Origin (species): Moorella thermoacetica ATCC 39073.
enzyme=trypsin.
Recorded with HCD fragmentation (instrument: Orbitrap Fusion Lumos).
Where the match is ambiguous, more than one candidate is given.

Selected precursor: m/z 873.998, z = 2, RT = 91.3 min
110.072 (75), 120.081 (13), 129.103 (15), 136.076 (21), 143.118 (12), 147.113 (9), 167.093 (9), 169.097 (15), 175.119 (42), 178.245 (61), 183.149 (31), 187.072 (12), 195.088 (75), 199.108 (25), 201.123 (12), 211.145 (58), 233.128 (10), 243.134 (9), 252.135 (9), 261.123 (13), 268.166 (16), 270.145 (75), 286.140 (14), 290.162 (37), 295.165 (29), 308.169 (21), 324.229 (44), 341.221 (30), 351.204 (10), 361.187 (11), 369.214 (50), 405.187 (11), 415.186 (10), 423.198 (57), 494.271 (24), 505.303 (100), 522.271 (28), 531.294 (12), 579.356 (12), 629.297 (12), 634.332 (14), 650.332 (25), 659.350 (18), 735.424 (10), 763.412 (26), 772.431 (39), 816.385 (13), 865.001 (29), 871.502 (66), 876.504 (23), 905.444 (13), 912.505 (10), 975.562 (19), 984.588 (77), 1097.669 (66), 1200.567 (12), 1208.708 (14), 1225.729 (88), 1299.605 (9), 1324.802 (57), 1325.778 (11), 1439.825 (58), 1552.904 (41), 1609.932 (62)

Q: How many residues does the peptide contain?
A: 16 residues in total.

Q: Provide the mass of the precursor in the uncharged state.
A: It comes to 1745.981 Da, via (m/z − 1.00728) × 2.

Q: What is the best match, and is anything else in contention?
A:
1. HGLDVQLIVIQGLGER (firm, 99%)

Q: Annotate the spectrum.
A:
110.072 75 immonium H
120.081 13 unknown
129.103 15 unknown
136.076 21 unknown
143.118 12 unknown
147.113 9 unknown
167.093 9 a2
169.097 15 unknown
175.119 42 y1
178.245 61 unknown
183.149 31 unknown
187.072 12 int. GE
195.088 75 b2
199.108 25 unknown
201.123 12 unknown
211.145 58 unknown
233.128 10 unknown
243.134 9 unknown
252.135 9 unknown
261.123 13 unknown
268.166 16 unknown
270.145 75 unknown
286.140 14 int. GLD
290.162 37 b3-H2O
295.165 29 unknown
308.169 21 b3
324.229 44 unknown
341.221 30 int. VQL
351.204 10 unknown
361.187 11 y3
369.214 50 unknown
405.187 11 b4-H2O
415.186 10 unknown
423.198 57 b4
494.271 24 a5
505.303 100 unknown
522.271 28 b5
531.294 12 y5
579.356 12 unknown
629.297 12 unknown
634.332 14 unknown
650.332 25 b6
659.350 18 y6
735.424 10 unknown
763.412 26 b7
772.431 39 y7
816.385 13 unknown
865.001 29 parent-H2O 2+
871.502 66 y8
876.504 23 b8
905.444 13 unknown
912.505 10 unknown
975.562 19 b9
984.588 77 y9
1097.669 66 y10
1200.567 12 unknown
1208.708 14 y11-NH3
1225.729 88 y11
1299.605 9 unknown
1324.802 57 y12
1325.778 11 unknown
1439.825 58 y13
1552.904 41 y14
1609.932 62 y15

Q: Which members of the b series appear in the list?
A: b2, b3, b4, b5, b6, b7, b8 and b9.

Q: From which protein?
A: ABC transporter, substrate-binding protein, aliphatic sulfonate (Moth_0465, Q2RL93), residues 75 to 90 (shared; other genes: 2).

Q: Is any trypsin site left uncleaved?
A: Zero missed sites.